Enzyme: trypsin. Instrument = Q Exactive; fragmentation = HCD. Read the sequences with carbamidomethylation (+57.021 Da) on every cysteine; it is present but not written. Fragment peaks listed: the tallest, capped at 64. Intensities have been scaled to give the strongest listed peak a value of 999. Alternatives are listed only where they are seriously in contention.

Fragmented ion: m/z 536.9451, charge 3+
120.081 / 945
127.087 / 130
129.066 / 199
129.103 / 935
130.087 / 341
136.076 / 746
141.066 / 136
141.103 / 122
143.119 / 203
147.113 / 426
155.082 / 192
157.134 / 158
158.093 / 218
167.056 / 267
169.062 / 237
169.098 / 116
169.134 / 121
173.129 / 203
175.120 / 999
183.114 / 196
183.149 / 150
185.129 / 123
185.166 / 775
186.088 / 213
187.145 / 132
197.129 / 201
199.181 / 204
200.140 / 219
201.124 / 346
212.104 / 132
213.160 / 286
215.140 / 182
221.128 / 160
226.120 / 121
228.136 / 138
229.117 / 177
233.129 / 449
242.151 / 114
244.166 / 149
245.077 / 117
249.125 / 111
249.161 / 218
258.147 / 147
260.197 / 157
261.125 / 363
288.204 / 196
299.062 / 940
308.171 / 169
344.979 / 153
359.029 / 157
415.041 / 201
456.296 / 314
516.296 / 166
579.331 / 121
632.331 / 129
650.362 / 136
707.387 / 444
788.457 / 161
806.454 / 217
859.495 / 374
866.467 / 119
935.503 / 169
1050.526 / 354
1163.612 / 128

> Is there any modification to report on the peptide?
No, there is none to report.

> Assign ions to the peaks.
175.120 [y1] | 579.331 [y4] | 650.362 [y5] | 707.387 [y6] | 806.454 [y7] | 935.503 [y8] | 1050.526 [y9] | 1163.612 [y10] | 186.088 [b2] | 169.062 [b2-NH3] | 158.093 [a2] | 228.136 [int VGA] | 120.081 [imm(F)] | 136.076 [imm(Y)]

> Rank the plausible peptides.
  GQPYIDEVGAFKER: almost certain, 99%